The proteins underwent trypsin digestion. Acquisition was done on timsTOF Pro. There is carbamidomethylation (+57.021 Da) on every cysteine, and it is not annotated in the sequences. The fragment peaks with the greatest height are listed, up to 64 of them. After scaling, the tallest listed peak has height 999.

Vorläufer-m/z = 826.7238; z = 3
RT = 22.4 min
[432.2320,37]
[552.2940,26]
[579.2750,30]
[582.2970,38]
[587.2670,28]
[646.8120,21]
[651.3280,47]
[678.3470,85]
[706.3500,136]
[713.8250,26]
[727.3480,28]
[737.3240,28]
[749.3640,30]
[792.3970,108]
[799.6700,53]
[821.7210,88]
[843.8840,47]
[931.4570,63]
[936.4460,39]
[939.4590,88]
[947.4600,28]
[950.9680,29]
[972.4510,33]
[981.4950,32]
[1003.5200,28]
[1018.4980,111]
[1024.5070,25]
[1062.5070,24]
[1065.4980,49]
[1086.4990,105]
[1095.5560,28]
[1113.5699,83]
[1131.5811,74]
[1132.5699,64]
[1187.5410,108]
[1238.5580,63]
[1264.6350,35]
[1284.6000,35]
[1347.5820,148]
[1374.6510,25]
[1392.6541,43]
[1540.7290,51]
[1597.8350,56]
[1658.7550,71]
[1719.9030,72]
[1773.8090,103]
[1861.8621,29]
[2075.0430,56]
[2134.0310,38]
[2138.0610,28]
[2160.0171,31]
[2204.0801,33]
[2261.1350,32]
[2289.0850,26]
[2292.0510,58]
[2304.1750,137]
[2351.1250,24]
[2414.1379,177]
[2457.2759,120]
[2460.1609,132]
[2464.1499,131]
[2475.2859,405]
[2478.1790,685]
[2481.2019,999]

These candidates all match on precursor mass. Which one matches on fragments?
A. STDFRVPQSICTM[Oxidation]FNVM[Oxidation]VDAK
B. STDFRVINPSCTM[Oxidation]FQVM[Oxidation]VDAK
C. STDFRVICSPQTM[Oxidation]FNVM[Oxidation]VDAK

Chosen: A (STDFRVPQSICTM[Oxidation]FNVM[Oxidation]VDAK).

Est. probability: 99%
Assigned peaks: y5 (579.2750), y6 (678.3470), b6 (706.3500), y7 (792.3970), b14++ (843.8840), b8 (931.4570), y16++ (936.4460), y8 (939.4590), b9 (1018.4980), y9 (1086.4990), b10-H2O (1113.5699), b10 (1131.5811), y10 (1187.5410), y11 (1347.5820), b12-H2O (1374.6510), b12 (1392.6541)